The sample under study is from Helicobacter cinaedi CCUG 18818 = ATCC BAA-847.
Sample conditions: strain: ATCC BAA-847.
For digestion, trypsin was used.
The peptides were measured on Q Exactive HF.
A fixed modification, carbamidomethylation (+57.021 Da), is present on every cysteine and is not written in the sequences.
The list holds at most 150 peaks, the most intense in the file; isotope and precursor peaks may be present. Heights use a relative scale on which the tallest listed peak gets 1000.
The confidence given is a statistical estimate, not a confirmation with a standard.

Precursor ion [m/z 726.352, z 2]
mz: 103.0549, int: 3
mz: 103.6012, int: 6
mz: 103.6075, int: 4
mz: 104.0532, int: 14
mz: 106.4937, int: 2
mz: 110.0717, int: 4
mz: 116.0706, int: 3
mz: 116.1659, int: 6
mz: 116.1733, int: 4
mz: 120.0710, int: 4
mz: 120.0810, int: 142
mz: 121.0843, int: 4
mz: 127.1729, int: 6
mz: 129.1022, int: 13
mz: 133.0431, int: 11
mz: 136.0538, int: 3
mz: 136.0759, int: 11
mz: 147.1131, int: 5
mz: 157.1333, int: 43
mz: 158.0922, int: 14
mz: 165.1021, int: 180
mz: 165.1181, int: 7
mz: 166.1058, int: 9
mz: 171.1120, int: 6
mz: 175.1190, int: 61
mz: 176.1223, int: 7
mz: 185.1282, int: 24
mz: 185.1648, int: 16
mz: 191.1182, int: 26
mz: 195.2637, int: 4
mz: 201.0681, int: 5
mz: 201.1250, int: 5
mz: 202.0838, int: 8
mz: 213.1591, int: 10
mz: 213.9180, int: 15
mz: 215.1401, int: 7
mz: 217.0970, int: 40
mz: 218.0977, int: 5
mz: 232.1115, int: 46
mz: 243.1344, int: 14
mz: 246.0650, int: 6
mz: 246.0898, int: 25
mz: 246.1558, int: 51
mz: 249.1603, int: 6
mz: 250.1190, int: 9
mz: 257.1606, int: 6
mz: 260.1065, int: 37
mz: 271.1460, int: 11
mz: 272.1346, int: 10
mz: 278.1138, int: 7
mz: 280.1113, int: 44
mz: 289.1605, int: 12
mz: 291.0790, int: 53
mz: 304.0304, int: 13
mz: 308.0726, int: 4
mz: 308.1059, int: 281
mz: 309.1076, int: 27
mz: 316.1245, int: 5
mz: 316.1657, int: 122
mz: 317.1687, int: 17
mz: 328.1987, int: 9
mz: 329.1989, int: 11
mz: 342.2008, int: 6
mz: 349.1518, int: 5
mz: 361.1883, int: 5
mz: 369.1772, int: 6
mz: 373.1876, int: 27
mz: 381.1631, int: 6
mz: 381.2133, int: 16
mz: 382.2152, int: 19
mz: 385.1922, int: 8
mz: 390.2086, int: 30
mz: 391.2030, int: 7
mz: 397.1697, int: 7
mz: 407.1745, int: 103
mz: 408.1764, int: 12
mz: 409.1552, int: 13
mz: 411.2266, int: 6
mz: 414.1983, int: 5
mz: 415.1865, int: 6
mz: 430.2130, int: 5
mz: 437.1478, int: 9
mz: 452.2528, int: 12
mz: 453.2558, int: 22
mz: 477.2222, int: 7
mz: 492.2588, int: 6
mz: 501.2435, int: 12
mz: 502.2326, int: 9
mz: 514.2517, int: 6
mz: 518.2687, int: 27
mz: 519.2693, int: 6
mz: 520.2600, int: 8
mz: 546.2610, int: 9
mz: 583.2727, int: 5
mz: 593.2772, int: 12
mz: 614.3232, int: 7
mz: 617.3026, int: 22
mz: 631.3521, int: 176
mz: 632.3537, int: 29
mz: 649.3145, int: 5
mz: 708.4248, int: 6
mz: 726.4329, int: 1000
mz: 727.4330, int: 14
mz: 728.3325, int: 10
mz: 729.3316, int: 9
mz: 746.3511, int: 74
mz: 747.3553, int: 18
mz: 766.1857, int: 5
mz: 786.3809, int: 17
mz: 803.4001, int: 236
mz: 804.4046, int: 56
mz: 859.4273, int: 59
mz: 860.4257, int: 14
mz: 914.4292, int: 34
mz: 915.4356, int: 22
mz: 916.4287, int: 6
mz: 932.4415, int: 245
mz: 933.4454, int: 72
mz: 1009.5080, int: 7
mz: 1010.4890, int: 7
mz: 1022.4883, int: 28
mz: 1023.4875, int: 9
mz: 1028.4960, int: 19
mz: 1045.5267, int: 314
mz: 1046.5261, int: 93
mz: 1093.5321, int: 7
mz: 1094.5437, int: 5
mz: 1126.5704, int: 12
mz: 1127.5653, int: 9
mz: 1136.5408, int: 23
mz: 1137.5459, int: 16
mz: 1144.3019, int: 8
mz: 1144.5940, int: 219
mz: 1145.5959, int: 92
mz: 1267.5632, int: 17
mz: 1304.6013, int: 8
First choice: FCVLEGDLQTNR
Conf.: very strong
Modifications: only the fixed ones
Molecular formula: C61H98N18O21S
Backbone bonds with an ion: 9 of 11
Protein match: Hydrogenase accessory protein HypB (hypB, A0AAI8QFP2)
Species: Helicobacter cinaedi
Marked peaks:
| m/z | ion |
|---|---|
| 120.0810 | imm. F |
| 121.0843 | imm. F iso1 |
| 133.0431 | imm. C(cam) |
| 158.0922 | y1-NH3 |
| 175.1190 | y1 |
| 176.1223 | y1 iso1 |
| 185.1648 | internal-VL-CO |
| 213.1591 | internal-VL |
| 215.1401 | internal-LE-CO |
| 232.1115 | internal-CV-CO |
| 243.1344 | internal-LE |
| 260.1065 | internal-CV |
| 272.1346 | y2-NH3 |
| 280.1113 | a2 |
| 289.1605 | y2 |
| 308.1059 | b2 |
| 309.1076 | b2 iso1 |
| 342.2008 | internal-VLE |
| 373.1876 | internal-CVL |
| 390.2086 | y3 |
| 407.1745 | b3 |
| 408.1764 | b3 iso1 |
| 414.1983 | internal-GDLQ |
| 501.2435 | y4-NH3 |
| 502.2326 | internal-CVLE |
| 518.2687 | y4 |
| 519.2693 | y4 iso1 |
| 520.2600 | b4 |
| 614.3232 | y5-NH3 |
| 631.3521 | y5 |
| 632.3537 | y5 iso1 |
| 786.3809 | y7-NH3 |
| 803.4001 | y7 |
| 804.4046 | y7 iso1 |
| 914.4292 | y8-H2O |
| 915.4356 | y8-H2O iso1 |
| 932.4415 | y8 |
| 933.4454 | y8 iso1 |
| 1028.4960 | y9-NH3 |
| 1045.5267 | y9 |
| 1046.5261 | y9 iso1 |
| 1144.5940 | y10 |
| 1145.5959 | y10 iso1 |